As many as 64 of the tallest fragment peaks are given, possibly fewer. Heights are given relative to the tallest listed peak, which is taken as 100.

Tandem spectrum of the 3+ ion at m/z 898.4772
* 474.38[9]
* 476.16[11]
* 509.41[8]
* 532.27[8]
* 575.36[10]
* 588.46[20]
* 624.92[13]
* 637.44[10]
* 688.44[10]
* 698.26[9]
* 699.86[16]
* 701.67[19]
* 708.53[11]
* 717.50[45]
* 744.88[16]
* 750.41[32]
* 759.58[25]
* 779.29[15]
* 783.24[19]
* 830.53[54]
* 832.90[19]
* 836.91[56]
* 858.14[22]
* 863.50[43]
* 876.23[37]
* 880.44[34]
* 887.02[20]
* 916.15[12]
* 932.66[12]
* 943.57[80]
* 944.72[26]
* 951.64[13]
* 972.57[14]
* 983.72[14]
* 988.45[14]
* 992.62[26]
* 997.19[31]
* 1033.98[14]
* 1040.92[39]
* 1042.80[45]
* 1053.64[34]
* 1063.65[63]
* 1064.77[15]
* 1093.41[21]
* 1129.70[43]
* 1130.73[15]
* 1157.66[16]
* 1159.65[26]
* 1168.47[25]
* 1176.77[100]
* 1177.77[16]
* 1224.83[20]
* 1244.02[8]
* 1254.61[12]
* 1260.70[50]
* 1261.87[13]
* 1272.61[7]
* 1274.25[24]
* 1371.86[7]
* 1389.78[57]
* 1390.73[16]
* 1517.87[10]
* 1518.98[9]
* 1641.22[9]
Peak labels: 474.38 [y4+], 588.46 [y5+ +N], 830.53 [y7+ +EL], 943.57 [y8+ +L], 1042.80 [y9+ +V], 1129.70 [y10+ +S], 1260.70 [y11+ +M], 1389.78 [y12+ +E], 1517.87 [y13+ +K], 759.58 [y13++], 916.15 [y16++ +EAI], 972.57 [y17++ +I], 1093.41 [y19++ +QI], 1157.66 [y20++ +E], 1254.61 [y21++ +H(+57.02)], 836.91 [y21+++], 509.41 [b4+], 637.44 [b5+ +Q], 750.41 [b6+ +I], 863.50 [b7+ +I], 992.62 [b8+ +E], 1063.65 [b9+ +A], 532.27 [b9++], 1176.77 [b10+ +I], 717.50 [b12++ +KE], 783.24 [b13++ +M], 876.23 [b15++ +SV], 932.66 [b16++ +L], 997.19 [b17++ +E], 1053.64 [b18++ +L], 1168.47 [b20++ +ND], 779.29 [b20+++], 1224.83 [b21++ +L], 1274.25 [b22++ +V], 1371.86 [y12-H2O+], 708.53 [b12-H2O++], 944.72 [y8+ 13C], 1064.77 [b9+ 13C], 1130.73 [y10+ 13C], 1177.77 [b10+ 13C], 1261.87 [y11+ 13C], 1390.73 [y12+ 13C], 1518.98 [y13+ 13C]
Peptide candidates:
1. ANH(+57.02)EQIIEAIKEMSVLELNDLVK (80%)
2. ANHE(+57.02)QIIEAIKEMSVLELNDLVK (5%)
Protein match: Large ribosomal subunit protein bL12 (rplL, A6QEJ2) | Protein's organism: Staphylococcus aureus

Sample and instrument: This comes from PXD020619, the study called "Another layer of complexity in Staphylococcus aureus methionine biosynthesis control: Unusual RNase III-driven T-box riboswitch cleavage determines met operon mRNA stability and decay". The specimen is from Staphylococcus aureus subsp. aureus str. Newman. The sample: strain: Newman; material: cells; medium: chemically defined medium without methionine; treatment: methionine addition after methionine deprivation; dose: 10 mM methionine. Peptides were produced with trypsin as the protease. Fragments were measured at unit resolution, so match them within 0.5 m/z.